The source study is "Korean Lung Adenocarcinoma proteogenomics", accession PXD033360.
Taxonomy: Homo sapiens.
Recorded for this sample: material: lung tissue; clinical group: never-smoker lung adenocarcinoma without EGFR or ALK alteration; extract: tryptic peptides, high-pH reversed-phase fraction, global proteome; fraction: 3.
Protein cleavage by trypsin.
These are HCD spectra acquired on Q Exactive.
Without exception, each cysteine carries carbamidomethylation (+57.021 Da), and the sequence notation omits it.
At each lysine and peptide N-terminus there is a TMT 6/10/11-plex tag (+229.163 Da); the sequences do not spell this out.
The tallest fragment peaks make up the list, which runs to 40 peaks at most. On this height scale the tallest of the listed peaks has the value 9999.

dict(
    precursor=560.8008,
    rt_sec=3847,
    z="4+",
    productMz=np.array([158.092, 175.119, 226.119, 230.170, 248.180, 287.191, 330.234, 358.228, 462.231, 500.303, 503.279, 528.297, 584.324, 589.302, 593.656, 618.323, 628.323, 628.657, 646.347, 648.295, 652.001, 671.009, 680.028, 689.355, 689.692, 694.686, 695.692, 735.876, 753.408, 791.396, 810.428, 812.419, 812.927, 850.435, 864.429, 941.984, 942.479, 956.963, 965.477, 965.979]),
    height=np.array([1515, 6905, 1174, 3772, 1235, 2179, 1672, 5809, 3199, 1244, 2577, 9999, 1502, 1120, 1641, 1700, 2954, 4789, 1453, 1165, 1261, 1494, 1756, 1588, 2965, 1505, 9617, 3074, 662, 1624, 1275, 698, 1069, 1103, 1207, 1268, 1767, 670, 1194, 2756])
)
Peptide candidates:
1. GAP(ox)GPQGPRGDKGETGER, 0.75
Observed mass: 2239.174 Da
Assigned peaks: b4 at 528.30; y1 at 175.12; b2 at 358.23; y16 3+ 13C at 628.66; intact tag at 230.17; y4 at 462.23; y12-NH3 2+ at 735.88; b17 3+ 13C at 689.69; y16 3+ at 628.32; y7 2+ at 503.28; b1 at 287.19; y16 2+ 13C at 942.48; b11 2+ at 618.32; a2 at 330.23; b14 3+ at 593.66; b17 3+ at 689.36; y1-NH3 at 158.09; b16 3+ at 646.35; b7 at 810.43; y16 2+ at 941.98; y17 3+ at 652.00; a4 at 500.30; internal PQ at 226.12; y6 at 648.30; y9 2+ at 589.30; b6 at 753.41